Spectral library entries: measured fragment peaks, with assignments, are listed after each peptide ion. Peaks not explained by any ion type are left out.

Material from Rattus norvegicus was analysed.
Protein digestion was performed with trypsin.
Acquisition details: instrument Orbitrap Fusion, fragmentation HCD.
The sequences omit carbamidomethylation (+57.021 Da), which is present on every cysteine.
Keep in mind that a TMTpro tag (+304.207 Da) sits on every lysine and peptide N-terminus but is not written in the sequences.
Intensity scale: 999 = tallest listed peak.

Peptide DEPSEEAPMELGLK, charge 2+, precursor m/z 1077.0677
305.215 297 intact tag
358.143 141 int PME
392.247 74 a1
420.242 999 b1
443.178 127 int EPSE
451.320 861 y1
521.289 330 a2
549.284 773 b2
564.404 206 y2
621.426 537 y3
641.334 72 int PMELGL
734.510 299 y4
862.413 148 b5
863.552 77 y5
864.554 82 y5 M+1
963.457 103 a6
991.454 395 b6
1062.490 396 b7
1068.562 149 precursor-17^2
1091.645 415 y7
1162.680 141 y8
1163.683 161 y8 M+1
1290.579 72 b9
1419.627 115 b10
1420.625 148 b10 M+1
1604.853 95 y12
ID confidence: 99%

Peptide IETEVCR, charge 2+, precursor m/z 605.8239
158.092 246 y1-17
175.119 999 y1
305.214 357 intact tag
318.123 812 y2-17
335.149 234 y2
342.129 139 int ETE-18
360.140 135 int ETE
390.304 217 a1
417.191 189 y3-17
418.298 372 b1
434.218 755 y3
547.341 348 b2
648.388 282 b3
664.308 649 y5
749.436 148 a4
777.431 887 b4
793.350 283 y6
876.500 276 b5
ID confidence: 99%